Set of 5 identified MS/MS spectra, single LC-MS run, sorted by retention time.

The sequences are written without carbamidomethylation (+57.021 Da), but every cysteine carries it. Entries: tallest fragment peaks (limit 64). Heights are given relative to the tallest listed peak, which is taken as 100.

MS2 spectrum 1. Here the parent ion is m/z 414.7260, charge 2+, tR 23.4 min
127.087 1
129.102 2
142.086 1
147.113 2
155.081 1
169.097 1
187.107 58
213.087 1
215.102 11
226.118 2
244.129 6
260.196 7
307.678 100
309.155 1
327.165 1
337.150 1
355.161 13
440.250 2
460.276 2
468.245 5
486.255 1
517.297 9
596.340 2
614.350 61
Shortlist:
  DVPGAEIK [confident, 99%]
Matched intensity: 94% | Observed mass: 827.437 Da
Annotation: [(127.087, "int(PG-CO)"), (129.102, "y1-H2O"), (147.113, "y1"), (155.081, "int(PG)"), (187.107, "a2"), (215.102, "b2"), (226.118, "int(PGA)"), (260.196, "y2"), (307.678, "y6 2+"), (355.161, "int(PGAE)"), (460.276, "y4"), (468.245, "int(PGAEI)"), (517.297, "y5"), (596.340, "y6-H2O"), (614.350, "y6")]

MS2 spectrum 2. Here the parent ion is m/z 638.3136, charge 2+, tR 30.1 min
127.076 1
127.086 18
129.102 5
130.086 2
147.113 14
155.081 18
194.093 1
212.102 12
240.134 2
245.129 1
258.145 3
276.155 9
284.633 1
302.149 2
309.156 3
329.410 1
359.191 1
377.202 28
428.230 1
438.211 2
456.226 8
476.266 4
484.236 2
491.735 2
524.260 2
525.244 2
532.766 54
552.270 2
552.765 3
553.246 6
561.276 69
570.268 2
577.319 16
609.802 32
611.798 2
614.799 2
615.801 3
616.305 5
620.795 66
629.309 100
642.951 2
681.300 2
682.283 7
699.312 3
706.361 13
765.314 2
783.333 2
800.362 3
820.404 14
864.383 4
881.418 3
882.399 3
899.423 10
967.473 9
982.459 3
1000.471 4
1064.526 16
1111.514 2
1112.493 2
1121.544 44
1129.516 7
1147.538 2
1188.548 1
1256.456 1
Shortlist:
  GPGPFNETVTEK [confident, 99%]
Matched intensity: 85% | Observed mass: 1274.613 Da
Annotation: [(127.086, "a2"), (129.102, "y1-H2O"), (130.086, "y1-NH3"), (147.113, "y1"), (155.081, "b2"), (194.093, "b3-H2O"), (212.102, "b3"), (245.129, "int(PF)"), (258.145, "y2-H2O"), (276.155, "y2"), (302.149, "int(GPF)"), (309.156, "b4"), (359.191, "y3-H2O"), (377.202, "y3"), (428.230, "a5"), (438.211, "b5-H2O"), (456.226, "b5"), (476.266, "y4"), (484.236, "y8 2+"), (532.766, "y9 2+"), (552.270, "y10-H2O 2+"), (552.765, "y10-NH3 2+"), (553.246, "b6-NH3"), (561.276, "y10 2+"), (570.268, "b6"), (577.319, "y5"), (609.802, "y11 2+"), (629.309, "p-H2O 2+"), (681.300, "b7-H2O"), (682.283, "b7-NH3"), (699.312, "b7"), (706.361, "y6"), (783.333, "b8-NH3"), (800.362, "b8"), (820.404, "y7"), (881.418, "b9-H2O"), (882.399, "b9-NH3"), (899.423, "b9"), (967.473, "y8"), (982.459, "b10-H2O"), (1000.471, "b10"), (1064.526, "y9"), (1111.514, "b11-H2O"), (1112.493, "b11-NH3"), (1121.544, "y10"), (1129.516, "b11")]

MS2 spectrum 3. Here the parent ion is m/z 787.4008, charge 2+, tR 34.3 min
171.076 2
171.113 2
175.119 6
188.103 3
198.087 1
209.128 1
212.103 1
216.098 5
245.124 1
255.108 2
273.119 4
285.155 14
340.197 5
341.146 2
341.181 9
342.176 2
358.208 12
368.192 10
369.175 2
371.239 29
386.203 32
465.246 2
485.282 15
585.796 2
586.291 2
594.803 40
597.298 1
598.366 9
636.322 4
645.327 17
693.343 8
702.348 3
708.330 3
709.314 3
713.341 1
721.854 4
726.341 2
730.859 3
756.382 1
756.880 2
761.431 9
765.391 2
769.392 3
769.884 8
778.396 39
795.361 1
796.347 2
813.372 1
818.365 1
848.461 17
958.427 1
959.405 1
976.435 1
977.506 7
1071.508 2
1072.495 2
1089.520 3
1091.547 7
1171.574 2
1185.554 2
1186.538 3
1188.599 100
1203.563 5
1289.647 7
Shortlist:
  LGNTPNESYLNPVR [confident, 99%]
Matched intensity: 92% | Observed mass: 1572.787 Da
Annotation: [(171.113, "b2"), (175.119, "y1"), (188.103, "int(NT-CO)"), (198.087, "int(NT-H2O)"), (212.103, "int(PN)"), (216.098, "int(NT)"), (255.108, "int(GNT-H2O)"), (273.119, "int(GNT)"), (285.155, "b3"), (341.146, "int(PNE)"), (358.208, "a4"), (368.192, "b4-H2O"), (369.175, "b4-NH3"), (371.239, "y3"), (386.203, "b4"), (465.246, "b5-H2O"), (485.282, "y4"), (585.796, "y10-H2O 2+"), (586.291, "y10-NH3 2+"), (594.803, "y10 2+"), (597.298, "b6"), (598.366, "y5"), (636.322, "y11-H2O 2+"), (645.327, "y11 2+"), (693.343, "y12-H2O 2+"), (702.348, "y12 2+"), (708.330, "b7-H2O"), (709.314, "b7-NH3"), (721.854, "y13-H2O 2+"), (726.341, "b7"), (730.859, "y13 2+"), (761.431, "y6"), (778.396, "p-H2O 2+"), (795.361, "b8-H2O"), (796.347, "b8-NH3"), (813.372, "b8"), (848.461, "y7"), (958.427, "b9-H2O"), (959.405, "b9-NH3"), (976.435, "b9"), (977.506, "y8"), (1071.508, "b10-H2O"), (1072.495, "b10-NH3"), (1089.520, "b10"), (1091.547, "y9"), (1171.574, "y10-NH3"), (1185.554, "b11-H2O"), (1186.538, "b11-NH3"), (1188.599, "y10"), (1203.563, "b11"), (1289.647, "y11")]

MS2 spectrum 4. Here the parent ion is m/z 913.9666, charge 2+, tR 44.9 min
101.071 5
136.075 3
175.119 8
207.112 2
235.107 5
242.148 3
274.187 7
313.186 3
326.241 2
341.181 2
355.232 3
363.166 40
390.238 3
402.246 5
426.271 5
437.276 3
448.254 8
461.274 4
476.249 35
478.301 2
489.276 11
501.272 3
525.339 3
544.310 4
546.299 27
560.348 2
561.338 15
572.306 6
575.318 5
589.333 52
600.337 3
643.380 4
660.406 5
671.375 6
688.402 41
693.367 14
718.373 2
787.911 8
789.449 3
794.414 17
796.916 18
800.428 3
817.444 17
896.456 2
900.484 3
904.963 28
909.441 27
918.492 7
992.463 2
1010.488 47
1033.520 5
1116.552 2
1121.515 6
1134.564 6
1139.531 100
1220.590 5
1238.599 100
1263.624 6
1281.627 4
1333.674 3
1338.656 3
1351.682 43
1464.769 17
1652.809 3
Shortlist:
  YAQLLVETDTFGSQVR [confident, 99%]
Matched intensity: 94% | Observed mass: 1825.919 Da
Annotation: [(101.071, "Q immonium"), (136.075, "Y immonium"), (175.119, "y1"), (207.112, "a2"), (235.107, "b2"), (242.148, "int(QL)"), (274.187, "y2"), (313.186, "int(AQL)"), (326.241, "int(LLV)"), (355.232, "int(QLL)"), (363.166, "b3"), (402.246, "y3"), (426.271, "int(AQLL)"), (448.254, "a4"), (476.249, "b4"), (489.276, "y4"), (546.299, "y5"), (561.338, "a5"), (572.306, "b5-NH3"), (589.333, "b5"), (660.406, "a6"), (671.375, "b6-NH3"), (688.402, "b6"), (693.367, "y6"), (787.911, "y14-H2O 2+"), (789.449, "a7"), (794.414, "y7"), (796.916, "y14 2+"), (817.444, "b7"), (900.484, "b8-H2O"), (904.963, "p-H2O 2+"), (909.441, "y8"), (918.492, "b8"), (1010.488, "y9"), (1033.520, "b9"), (1116.552, "b10-H2O"), (1121.515, "y10-H2O"), (1134.564, "b10"), (1139.531, "y10"), (1220.590, "y11-H2O"), (1238.599, "y11"), (1263.624, "b11-H2O"), (1281.627, "b11"), (1333.674, "y12-H2O"), (1338.656, "b12"), (1351.682, "y12"), (1464.769, "y13"), (1652.809, "b15")]

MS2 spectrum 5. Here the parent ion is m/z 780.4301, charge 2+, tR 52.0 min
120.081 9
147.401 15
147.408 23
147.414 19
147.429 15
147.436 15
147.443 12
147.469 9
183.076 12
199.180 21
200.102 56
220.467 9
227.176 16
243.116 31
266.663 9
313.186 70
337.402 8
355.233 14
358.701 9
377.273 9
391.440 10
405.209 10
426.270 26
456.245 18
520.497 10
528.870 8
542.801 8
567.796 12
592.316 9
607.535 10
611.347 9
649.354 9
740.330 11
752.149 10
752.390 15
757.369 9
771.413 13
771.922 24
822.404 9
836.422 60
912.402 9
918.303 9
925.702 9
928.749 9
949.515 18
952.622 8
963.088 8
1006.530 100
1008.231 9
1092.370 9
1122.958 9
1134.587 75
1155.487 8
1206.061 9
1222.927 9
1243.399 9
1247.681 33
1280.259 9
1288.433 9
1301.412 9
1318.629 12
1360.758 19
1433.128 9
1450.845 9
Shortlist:
  AQLLQGLGFNLTER [confident, 99%]
Matched intensity: 54% | Observed mass: 1558.846 Da
Annotation: [(120.081, "F immonium"), (183.076, "b2-NH3"), (199.180, "int(LL-CO)"), (200.102, "b2"), (227.176, "int(LL)"), (313.186, "b3"), (355.233, "int(QLL)"), (405.209, "y3"), (426.270, "b4"), (567.796, "y10 2+"), (611.347, "b6"), (771.922, "p-NH3 2+"), (836.422, "y7"), (949.515, "y8"), (1006.530, "y9"), (1134.587, "y10"), (1247.681, "y11"), (1360.758, "y12")]

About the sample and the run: Precursor fragmentation: HCD. No biological sample was used; the peptides were synthesised.